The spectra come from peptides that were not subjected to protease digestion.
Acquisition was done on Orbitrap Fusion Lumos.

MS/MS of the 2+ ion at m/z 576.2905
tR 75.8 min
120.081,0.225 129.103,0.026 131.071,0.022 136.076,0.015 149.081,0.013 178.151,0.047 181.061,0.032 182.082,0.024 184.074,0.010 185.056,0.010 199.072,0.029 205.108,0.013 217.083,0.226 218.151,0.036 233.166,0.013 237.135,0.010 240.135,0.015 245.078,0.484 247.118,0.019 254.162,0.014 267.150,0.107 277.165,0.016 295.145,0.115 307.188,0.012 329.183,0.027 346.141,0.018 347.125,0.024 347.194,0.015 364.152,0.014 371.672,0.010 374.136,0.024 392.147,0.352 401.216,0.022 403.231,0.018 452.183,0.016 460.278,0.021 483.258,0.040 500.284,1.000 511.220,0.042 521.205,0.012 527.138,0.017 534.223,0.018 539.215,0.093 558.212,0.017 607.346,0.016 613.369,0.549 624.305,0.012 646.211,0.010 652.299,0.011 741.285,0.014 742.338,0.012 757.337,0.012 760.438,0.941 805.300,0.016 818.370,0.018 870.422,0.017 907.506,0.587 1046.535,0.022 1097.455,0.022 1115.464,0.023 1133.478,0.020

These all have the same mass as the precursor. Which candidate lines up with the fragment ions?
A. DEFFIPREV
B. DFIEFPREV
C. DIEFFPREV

DEFFIPREV, option A. Matched b and y fragment ions: 10 for A, 3 for B and 3 for C.

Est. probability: 0.99
Fragment assignments: 403.231 [y3], 500.284 [y4], 613.369 [y5], 307.188 [y5(2+)], 760.438 [y6], 907.506 [y7], 245.078 [b2], 392.147 [b3], 539.215 [b4], 652.299 [b5], 483.258 [y4-NH3], 374.136 [b3-H2O], 521.205 [b4-H2O], 217.083 [a2], 364.152 [a3], 511.220 [a4], 624.305 [a5], 254.162 [int PR], 267.150 [int FF-CO], 295.145 [int FF], 120.081 [Imm-F]